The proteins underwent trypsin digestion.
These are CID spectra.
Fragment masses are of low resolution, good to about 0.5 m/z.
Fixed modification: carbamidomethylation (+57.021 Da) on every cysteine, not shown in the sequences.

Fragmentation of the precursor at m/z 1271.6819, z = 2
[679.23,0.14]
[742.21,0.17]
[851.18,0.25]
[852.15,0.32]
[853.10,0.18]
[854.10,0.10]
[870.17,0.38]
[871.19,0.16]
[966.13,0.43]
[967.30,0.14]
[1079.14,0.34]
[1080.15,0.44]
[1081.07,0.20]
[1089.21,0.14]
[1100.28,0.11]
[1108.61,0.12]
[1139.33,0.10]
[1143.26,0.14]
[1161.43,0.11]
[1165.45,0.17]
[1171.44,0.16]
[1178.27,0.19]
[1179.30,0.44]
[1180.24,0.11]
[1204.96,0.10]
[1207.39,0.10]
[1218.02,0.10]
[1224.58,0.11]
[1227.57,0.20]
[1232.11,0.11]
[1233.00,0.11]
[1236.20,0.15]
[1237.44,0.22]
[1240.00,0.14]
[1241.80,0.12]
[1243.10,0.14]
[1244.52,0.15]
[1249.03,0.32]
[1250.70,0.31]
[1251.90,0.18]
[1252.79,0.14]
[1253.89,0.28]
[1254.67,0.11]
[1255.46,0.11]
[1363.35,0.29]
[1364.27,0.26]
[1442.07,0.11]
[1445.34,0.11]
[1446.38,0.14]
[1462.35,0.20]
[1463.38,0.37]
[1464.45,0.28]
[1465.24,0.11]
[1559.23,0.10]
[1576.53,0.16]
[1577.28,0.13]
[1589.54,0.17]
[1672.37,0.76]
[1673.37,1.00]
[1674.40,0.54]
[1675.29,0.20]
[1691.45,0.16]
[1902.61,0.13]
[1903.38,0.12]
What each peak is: 1179.30 b12; 1080.15 b11; 966.13 y8; 870.17 b9; 1463.38 b15; 1079.14 y9; 852.15 b9-H2O; 1363.35 y12; 1464.45 b15 isotope; 1364.27 y12 isotope; 851.18 y7; 1081.07 b11 isotope; 1462.35 y13; 1178.27 y10; 742.21 b8; 1576.53 b16; 871.19 b9 isotope; 1691.45 b17; 1236.20 y23²⁺; 679.23 y5; 1161.43 b12-H2O; 1180.24 b12 isotope; 1445.34 y13-NH3 or b15-H2O
Interpretation: AAVSALQTQPIVNAVIDGDDIIYR, 0.90
Mods: none
Formula: C112H184N30O37
Theoretical neutral mass: 2541.3439 Da
Precursor error: +2.1 ppm
Bonds covered: 10 of 23
Stretches of unproven order: A2-T8, P10-I11, N13-A14, G18-D19, D20-R24